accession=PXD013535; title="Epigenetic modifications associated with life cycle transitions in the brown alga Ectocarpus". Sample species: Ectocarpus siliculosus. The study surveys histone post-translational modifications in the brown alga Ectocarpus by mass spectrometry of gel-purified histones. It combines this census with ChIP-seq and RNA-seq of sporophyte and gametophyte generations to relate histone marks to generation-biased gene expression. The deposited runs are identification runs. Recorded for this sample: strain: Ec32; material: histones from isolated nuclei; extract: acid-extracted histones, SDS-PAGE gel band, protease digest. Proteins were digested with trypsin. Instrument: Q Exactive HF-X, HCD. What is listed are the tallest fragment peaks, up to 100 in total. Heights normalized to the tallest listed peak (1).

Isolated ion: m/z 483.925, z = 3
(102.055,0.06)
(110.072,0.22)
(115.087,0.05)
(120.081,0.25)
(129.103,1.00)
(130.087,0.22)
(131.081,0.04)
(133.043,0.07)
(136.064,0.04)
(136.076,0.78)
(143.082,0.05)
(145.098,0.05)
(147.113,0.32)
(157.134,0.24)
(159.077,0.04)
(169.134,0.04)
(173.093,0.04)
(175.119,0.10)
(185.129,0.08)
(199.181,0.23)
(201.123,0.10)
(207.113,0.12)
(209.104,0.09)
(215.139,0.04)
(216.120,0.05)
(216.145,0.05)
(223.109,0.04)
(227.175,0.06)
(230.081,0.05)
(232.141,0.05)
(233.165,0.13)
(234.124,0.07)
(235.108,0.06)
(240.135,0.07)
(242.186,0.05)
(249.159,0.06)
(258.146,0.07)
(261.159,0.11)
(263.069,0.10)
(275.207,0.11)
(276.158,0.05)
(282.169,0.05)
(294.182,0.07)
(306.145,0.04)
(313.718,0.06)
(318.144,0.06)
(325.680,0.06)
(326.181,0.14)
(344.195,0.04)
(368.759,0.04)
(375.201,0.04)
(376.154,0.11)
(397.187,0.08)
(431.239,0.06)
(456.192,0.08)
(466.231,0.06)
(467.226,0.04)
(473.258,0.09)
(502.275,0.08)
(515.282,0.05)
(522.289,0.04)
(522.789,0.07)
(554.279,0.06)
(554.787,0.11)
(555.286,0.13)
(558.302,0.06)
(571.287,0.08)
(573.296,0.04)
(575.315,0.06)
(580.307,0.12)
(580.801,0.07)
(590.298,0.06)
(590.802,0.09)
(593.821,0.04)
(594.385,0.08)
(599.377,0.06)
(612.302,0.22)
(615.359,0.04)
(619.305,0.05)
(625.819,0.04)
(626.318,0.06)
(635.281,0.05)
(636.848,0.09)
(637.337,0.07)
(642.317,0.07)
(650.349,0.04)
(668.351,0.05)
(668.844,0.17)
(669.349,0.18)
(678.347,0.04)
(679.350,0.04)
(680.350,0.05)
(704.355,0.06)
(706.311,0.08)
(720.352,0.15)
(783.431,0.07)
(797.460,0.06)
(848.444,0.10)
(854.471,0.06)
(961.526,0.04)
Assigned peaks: y1 +K = 147.113, y2 +E = 276.158, y7 = 619.305, y8 +T = 720.352, y9 +K = 848.444, y10 +I = 961.526, y11++ +M[+15.9949] = 554.787, y12++ +D = 612.302, y13++ +L = 668.844, b2 +IL = 227.175, b9++ = 473.258, y1-H2O = 129.103, y1-NH3 = 130.087, y2-H2O = 258.146, y4-NH3++ = 209.104, y11-CH4SO++ = 522.789, a2 = 199.181, internal KTGG = 344.195, internal LDM[+15.9949] = 376.154, Imm-E = 102.055, y11++ 13C = 555.286, y13++ 13C = 669.349
Hits:
1) ILDM[+15.9949]IKTGGASAEK (near certain, 99%)
Theoretical neutral mass: 1448.7545 Da
Share of listed intensity explained: 36%
Backbone bonds with an ion: 10 of 13
Taxon: Ectocarpus siliculosus
Neutral mass: 1448.753 Da